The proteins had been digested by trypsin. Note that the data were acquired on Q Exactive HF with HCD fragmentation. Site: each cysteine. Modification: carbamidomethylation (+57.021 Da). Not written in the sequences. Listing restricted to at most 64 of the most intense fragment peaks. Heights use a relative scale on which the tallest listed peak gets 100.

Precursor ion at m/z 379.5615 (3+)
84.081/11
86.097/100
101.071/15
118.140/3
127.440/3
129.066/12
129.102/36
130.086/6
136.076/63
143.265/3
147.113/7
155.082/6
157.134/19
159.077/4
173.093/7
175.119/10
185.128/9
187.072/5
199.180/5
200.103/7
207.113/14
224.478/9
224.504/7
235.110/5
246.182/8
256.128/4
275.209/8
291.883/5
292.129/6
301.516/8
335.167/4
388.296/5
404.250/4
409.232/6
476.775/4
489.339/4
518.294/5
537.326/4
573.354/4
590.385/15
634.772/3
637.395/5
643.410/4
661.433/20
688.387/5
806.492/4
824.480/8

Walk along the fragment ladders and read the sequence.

A neutral mass of 1135.663 Da follows from the precursor at m/z 379.5615 with charge 3+.

From the C-terminus, the y series, with water plus one proton (19.018) as its origin:
y1 147.113: +128.095 = K
y2 275.209: +128.096 = K
y3 388.296: +113.087 = L/I
y4 489.339: +101.043 = T
y5 590.385: +101.046 = T
y6 661.433: +71.048 = A
y7 824.480: +163.047 = Y
End of the y ladder to MH+: 312.19 = a gap consistent with R + R

Putting the steps together: [312.19 Da]YATTLKK. This is not a full sequence. Each L may be isoleucine.

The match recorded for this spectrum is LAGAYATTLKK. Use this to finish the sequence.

- LAGA: calculated 312.180, observed 312.19
Whole peptide: calculated 1135.660 Da, measured 1135.663.

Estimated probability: 0.99
Assignments:
mz,ion
147.113,y1
275.209,y2
388.296,y3
489.339,y4
590.385,y5
661.433,y6
824.480,y7
476.775,y9^2
185.128,b2
129.102,y1-H2O
130.086,y1-NH3
573.354,y5-NH3
643.410,y6-H2O
806.492,y7-H2O
157.134,a2
101.071,internal-AG-CO
129.066,internal-AG
155.082,internal-AT-H2O
173.093,internal-AT
200.103,internal-AGA
207.113,internal-AY-CO
235.110,internal-AY
292.129,internal-GAY
84.081,K-NH3 immonium
86.097,L/I immonium
136.076,Y immonium